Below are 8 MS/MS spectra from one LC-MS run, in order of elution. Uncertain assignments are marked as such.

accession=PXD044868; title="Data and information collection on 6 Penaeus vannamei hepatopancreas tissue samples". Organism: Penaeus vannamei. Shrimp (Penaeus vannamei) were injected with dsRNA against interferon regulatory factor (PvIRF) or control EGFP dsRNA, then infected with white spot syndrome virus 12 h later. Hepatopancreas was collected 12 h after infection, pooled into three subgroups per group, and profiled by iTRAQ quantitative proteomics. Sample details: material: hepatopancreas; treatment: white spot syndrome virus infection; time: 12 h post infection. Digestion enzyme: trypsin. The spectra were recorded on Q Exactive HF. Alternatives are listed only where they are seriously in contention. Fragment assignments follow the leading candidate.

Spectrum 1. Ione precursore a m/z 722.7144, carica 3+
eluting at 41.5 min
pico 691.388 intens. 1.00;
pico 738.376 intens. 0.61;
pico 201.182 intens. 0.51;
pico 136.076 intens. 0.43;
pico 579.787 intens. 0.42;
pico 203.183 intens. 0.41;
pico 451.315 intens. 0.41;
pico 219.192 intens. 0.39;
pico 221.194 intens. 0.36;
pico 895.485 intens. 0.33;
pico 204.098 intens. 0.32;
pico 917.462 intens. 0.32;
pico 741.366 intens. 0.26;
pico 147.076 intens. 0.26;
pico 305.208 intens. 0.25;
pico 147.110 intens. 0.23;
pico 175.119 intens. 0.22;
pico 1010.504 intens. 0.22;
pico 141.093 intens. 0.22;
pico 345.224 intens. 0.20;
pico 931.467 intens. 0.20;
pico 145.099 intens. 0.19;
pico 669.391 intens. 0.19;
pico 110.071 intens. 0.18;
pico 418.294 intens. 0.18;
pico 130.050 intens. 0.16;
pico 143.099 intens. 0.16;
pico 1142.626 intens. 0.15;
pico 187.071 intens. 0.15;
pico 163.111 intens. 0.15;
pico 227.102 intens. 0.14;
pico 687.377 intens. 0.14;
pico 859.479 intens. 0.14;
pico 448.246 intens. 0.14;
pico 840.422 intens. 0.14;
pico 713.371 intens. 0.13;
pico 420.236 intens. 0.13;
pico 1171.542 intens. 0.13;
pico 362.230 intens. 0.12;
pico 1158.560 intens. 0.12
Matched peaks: no ion series assigned
Putative IDs: no reliable match
Neutral mass: 2165.121 Da

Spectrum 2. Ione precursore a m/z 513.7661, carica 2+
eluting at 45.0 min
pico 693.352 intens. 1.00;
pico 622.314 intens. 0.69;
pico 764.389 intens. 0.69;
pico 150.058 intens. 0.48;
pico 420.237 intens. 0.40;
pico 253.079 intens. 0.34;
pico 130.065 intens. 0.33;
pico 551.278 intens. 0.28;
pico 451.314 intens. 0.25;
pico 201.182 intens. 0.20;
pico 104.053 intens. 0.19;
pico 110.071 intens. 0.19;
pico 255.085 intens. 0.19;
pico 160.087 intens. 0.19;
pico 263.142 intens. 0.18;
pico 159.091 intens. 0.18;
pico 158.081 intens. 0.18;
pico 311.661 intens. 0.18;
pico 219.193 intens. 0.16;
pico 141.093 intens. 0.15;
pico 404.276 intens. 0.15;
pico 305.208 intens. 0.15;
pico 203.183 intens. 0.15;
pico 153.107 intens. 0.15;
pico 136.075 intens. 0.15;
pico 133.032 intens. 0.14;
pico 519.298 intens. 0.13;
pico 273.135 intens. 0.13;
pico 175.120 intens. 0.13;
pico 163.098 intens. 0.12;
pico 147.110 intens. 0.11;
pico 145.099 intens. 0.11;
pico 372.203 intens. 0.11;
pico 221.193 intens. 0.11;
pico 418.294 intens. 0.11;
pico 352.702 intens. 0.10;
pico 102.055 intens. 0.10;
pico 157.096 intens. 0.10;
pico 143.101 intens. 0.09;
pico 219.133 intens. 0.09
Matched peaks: y(1) +M at 150.058; y(2) +L at 263.142; b(1) +[iTRAQ8plex]-D at 420.237; b(2) +M at 551.278; b(3) +A at 622.314; b(4) +A at 693.352; b(5) +A at 764.389; Imm-M at 104.053
Putative IDs: {"[iTRAQ8plex]-DMAAALM": 0.99}
Molecular formula: C36[13C]7H75N10[15N]O13S2 | Precursor error: -1.6 ppm | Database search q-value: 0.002 | From protein: N-acetyl-D-glucosamine kinase (C7M84_004129, A0A3R7MI86) | Protein's organism: Penaeus vannamei | Neutral mass: 1025.518 Da

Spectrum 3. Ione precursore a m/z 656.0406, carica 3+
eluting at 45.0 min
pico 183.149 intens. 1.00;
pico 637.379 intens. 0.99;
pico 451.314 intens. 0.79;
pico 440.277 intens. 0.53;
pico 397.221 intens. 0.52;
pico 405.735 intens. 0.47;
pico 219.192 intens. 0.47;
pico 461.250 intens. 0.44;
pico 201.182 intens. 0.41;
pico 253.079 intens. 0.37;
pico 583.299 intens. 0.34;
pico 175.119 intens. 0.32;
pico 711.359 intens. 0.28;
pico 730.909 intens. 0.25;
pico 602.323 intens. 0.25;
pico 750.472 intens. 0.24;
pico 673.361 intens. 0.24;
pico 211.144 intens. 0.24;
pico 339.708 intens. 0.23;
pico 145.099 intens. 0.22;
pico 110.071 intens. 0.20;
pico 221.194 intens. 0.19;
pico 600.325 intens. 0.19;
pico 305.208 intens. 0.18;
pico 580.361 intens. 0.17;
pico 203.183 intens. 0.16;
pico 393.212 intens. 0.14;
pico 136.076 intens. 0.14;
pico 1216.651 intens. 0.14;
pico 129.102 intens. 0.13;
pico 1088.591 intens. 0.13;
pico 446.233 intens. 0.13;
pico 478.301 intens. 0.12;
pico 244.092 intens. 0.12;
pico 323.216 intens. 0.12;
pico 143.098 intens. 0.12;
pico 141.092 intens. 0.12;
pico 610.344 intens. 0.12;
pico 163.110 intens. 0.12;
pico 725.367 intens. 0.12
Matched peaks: y(1) +K[iTRAQ8plex] at 451.314; y(2) +E at 580.361; y(3) +G at 637.379; y(4) +L at 750.472; b(7) at 1088.591; b(8) +Q at 1216.651; Imm-Y at 136.076
Putative IDs: {"[iTRAQ8plex]-Q[Ammonia-loss]LAPIYDQLGEK[iTRAQ8plex]": 0.30}
Neutral mass: 1965.100 Da

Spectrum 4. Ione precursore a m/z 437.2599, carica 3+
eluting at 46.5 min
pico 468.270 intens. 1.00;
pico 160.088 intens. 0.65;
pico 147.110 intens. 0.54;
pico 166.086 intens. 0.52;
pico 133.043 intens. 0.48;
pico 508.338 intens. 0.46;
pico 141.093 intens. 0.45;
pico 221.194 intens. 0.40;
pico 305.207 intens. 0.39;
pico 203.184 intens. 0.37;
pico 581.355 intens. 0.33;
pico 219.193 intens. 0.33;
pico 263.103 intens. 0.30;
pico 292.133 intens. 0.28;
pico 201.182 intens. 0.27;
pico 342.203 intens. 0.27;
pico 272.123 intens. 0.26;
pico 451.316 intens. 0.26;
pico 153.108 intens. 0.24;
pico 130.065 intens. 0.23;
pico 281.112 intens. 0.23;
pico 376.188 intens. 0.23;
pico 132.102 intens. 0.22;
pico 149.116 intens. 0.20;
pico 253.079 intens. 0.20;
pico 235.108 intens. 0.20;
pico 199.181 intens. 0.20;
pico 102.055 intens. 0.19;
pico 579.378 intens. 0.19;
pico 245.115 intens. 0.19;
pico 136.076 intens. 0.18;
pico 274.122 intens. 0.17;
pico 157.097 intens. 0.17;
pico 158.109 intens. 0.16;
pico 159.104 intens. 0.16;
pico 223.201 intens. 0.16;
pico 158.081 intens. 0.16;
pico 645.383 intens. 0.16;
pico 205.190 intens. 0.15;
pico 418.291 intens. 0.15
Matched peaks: y(1) +K[iTRAQ8plex] at 451.316; y(2) +G at 508.338; y(3) +A at 579.378; b(3) +LID at 342.203; a(2) at 199.181; Imm-E at 102.055
Putative IDs: {"LIDFLEAGK[iTRAQ8plex]": 0.65}
Neutral mass: 1308.758 Da

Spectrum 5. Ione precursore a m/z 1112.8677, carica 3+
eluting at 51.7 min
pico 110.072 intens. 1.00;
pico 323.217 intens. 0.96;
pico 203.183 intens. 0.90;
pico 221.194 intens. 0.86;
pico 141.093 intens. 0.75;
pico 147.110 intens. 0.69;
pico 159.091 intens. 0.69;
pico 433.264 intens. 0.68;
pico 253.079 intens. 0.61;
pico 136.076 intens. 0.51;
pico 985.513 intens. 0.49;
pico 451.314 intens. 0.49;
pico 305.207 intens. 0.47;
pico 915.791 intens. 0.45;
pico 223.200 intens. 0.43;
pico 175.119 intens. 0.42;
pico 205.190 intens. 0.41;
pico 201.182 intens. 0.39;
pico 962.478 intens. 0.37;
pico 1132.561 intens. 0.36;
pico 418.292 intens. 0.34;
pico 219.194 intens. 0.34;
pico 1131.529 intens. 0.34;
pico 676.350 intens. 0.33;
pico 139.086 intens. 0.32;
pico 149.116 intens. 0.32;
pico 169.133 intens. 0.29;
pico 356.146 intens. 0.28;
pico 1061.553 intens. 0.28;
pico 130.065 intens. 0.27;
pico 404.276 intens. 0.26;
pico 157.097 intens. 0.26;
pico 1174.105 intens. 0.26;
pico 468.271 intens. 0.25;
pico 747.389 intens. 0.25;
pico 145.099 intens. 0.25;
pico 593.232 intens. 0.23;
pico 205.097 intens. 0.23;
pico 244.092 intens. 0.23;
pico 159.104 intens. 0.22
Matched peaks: y(1) +R at 175.119; y(12) at 1131.529; b(1) +[iTRAQ8plex]-Y at 468.271; Imm-Y at 136.076; Imm-W at 159.091
Putative IDs: {"[iTRAQ8plex]-YWQNTQAGPVWNPEEVSGDMAGGNLGPR as its M+2 isotope": 0.45}
Neutral mass: 3335.581 Da (M+2 peak)

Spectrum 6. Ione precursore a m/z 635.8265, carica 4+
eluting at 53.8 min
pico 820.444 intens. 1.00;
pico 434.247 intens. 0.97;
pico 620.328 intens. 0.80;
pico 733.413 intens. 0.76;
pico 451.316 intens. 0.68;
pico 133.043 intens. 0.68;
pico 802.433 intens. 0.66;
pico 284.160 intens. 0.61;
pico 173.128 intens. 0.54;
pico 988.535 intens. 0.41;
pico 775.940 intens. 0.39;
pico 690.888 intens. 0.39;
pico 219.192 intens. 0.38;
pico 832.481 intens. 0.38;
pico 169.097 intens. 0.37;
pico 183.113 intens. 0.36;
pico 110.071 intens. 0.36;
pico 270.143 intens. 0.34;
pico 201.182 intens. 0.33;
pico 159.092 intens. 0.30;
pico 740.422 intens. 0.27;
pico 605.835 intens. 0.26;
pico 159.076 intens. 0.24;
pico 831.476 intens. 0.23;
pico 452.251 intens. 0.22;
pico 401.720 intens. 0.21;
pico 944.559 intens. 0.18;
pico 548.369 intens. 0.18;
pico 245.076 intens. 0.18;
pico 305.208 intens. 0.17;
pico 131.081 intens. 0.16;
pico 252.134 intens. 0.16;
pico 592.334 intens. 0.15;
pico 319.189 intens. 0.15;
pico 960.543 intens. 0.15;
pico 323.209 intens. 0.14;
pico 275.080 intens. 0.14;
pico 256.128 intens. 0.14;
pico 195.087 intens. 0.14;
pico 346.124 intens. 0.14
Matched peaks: y(1) +K[iTRAQ8plex] at 451.316; y(4) +GHW at 831.476; y(5) +L at 944.559; y(7)++ +HE at 605.835; y(9)++ +LG at 690.888; y(10)++ +V at 740.422; y(11)++ +A at 775.940; y(12)++ +L at 832.481; b(2) +TG at 159.076; a(2) at 131.081; int(TDE) at 346.124; Imm-H at 110.071; Imm-C(cam) at 133.043; Imm-W at 159.092
Putative IDs: {"TGC[Carbamidomethyl]NTDEVLAVLGHELGHWK[iTRAQ8plex]": 0.90}
Molecular formula: C104[13C]7H174N31[15N]O34S | Precursor error: -1.1 ppm | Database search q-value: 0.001 | From protein: CAAX prenyl protease (C7M84_012964, A0A423SXJ3) | Protein's organism: Penaeus vannamei | Neutral mass: 2539.277 Da

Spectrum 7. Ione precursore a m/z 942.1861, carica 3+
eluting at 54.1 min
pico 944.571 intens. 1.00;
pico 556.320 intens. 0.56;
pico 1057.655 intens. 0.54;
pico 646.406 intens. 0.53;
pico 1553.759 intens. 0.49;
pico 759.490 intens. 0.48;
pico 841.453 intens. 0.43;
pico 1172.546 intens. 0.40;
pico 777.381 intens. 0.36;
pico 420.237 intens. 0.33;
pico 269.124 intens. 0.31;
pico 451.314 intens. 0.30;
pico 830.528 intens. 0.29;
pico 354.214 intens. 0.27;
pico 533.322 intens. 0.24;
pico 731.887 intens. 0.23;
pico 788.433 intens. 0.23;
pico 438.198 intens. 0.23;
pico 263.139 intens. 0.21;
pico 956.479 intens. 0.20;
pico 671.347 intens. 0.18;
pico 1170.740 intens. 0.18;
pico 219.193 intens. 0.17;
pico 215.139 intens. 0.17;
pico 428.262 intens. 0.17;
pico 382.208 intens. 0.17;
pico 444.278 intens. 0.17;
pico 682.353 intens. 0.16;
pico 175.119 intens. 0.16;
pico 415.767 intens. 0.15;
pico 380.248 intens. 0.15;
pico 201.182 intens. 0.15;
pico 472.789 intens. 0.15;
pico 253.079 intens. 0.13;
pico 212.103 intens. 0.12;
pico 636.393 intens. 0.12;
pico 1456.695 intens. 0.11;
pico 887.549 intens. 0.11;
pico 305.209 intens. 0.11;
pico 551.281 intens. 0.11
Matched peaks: y(1) +R at 175.119; y(4) +GPV at 428.262; y(5) +Q at 556.320; y(6) +D at 671.347; y(8) +GI at 841.453; y(9) +D at 956.479; y(11) +SE at 1172.546; y(15) at 1456.695; y(16) +P at 1553.759; y(16)++ at 777.381; b(1) +[iTRAQ8plex]-D at 420.237; b(2) +I at 533.322; b(3) +L at 646.406; b(4) +I at 759.490; b(5) +A at 830.528; b(6) +G at 887.549; b(7) +G at 944.571; b(8) +I at 1057.655; b(9) +L at 1170.740; y(3)-NH3 at 354.214; int(PGG) at 212.103; int(LT) at 215.139; int(PGGG) at 269.124; int(QGPV) at 382.208
Putative IDs: {"[iTRAQ8plex]-DILIAGGILTPGGGISEDGIDQGPVR": 0.99}
Molecular formula: C116[13C]7H206N33[15N]O41 | Precursor error: +2.8 ppm | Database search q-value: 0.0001 | From protein: Putative hfb2 protein (C7M84_016463, A0A3R7PAX5) | Protein's organism: Penaeus vannamei | Neutral mass: 2823.536 Da

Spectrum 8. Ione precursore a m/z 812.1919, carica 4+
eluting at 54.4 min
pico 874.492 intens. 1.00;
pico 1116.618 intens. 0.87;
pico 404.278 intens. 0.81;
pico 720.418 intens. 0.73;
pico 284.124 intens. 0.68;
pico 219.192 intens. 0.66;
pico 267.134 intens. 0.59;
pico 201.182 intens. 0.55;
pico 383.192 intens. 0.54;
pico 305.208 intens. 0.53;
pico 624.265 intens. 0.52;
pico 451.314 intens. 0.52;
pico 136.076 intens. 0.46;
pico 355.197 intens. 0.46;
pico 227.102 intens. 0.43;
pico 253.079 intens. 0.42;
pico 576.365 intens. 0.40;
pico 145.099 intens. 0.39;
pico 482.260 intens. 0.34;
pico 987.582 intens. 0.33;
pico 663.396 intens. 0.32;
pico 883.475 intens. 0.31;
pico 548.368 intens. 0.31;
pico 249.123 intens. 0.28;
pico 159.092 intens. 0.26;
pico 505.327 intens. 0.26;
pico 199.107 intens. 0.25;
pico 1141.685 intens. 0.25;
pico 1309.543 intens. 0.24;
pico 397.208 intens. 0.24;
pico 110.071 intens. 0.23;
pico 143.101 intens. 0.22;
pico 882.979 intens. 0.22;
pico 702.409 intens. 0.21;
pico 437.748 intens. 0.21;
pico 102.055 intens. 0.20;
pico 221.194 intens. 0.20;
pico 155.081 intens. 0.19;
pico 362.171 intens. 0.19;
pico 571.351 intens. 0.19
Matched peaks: y(2) +FT at 267.134; b(1) +[iTRAQ8plex]-V at 404.278; b(2) +T at 505.327; b(3) +A at 576.365; b(4) +S at 663.396; b(5) +G at 720.418; b(7) +PG at 874.492; b(8) +L at 987.582; b(9) +E at 1116.618; y(1)-H2O at 102.055; y(2)-H2O at 249.123; b(5)-H2O at 702.409; a(3) at 548.368; int(GP) at 155.081; int(PT) at 199.107; int(EP) at 227.102; int(PEG) at 284.124; int(PTY) at 362.171; int(PEGV) at 383.192; int(PGLE) at 397.208; int(PEGVV) at 482.260; int(PTYFD) at 624.265; Imm-Y at 136.076
Putative IDs: {"[iTRAQ8plex]-VTASGPGLEPEGVVINK[iTRAQ8plex]PTYFDVFT": 0.90}
Molecular formula: C136[13C]14H233N33[15N]2O44 | Precursor error: -3.0 ppm | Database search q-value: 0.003 | From protein: Putative filamin-A isoform X3 (C7M84_021887, A0A423U897) | Protein's organism: Penaeus vannamei | Neutral mass: 3244.738 Da